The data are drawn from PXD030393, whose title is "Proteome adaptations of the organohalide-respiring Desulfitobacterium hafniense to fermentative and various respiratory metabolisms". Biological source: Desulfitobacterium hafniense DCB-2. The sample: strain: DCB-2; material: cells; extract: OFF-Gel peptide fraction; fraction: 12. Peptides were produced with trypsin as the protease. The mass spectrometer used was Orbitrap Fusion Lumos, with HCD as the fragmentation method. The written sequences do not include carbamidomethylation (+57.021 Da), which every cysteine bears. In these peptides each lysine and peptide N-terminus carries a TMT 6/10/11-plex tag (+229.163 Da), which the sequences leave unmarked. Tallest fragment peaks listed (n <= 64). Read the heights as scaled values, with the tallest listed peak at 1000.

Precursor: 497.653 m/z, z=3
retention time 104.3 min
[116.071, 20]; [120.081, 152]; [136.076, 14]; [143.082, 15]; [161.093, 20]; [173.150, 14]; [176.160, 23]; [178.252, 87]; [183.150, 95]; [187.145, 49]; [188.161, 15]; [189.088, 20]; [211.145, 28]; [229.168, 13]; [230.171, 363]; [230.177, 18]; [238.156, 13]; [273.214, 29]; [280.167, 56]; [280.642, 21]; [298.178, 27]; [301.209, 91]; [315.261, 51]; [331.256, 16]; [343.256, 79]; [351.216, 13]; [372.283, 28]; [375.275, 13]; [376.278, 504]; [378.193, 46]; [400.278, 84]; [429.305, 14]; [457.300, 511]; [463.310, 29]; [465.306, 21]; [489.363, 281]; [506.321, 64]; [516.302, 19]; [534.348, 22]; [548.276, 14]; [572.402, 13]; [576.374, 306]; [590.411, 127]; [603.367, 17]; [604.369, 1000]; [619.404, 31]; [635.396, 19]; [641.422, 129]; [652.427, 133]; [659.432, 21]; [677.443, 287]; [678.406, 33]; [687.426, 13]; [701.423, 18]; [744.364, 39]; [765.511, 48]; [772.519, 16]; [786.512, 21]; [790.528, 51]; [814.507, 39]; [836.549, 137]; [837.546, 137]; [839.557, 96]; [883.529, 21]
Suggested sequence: AVGFPLSTLK (prob. 0.99)
Chemical formula: C65[13C]8H121N13[15N]2O17 | Explained intensity: 74% | Cleavages seen: 9 of 9 | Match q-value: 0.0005 | Protein: Pseudouridine synthase (Dhaf_3411, B8FPJ7) | Position in protein: 210-219 | Species: Desulfitobacterium hafniense | Neutral mass: 1489.937 Da | Order not fixed by the main ion series: none
Fragment matches: 376.278 [y1], 489.363 [y2], 590.411 [y3], 677.443 [y4], 790.528 [y5], 301.209 [b1], 400.278 [b2], 457.300 [b3], 604.369 [b4], 701.423 [b5], 814.507 [b6], 572.402 [y3-H2O], 659.432 [y4-H2O], 772.519 [y5-H2O], 883.529 [b7-H2O], 273.214 [a1], 372.283 [a2], 429.305 [a3], 576.374 [a4], 786.512 [a6], 161.093 [ST-CO internal], 183.150 [PL-CO internal], 189.088 [ST internal], 211.145 [PL internal], 280.167 [PLS-H2O internal], 298.178 [PLS internal], 120.081 [F immonium], 230.171 [intact tag]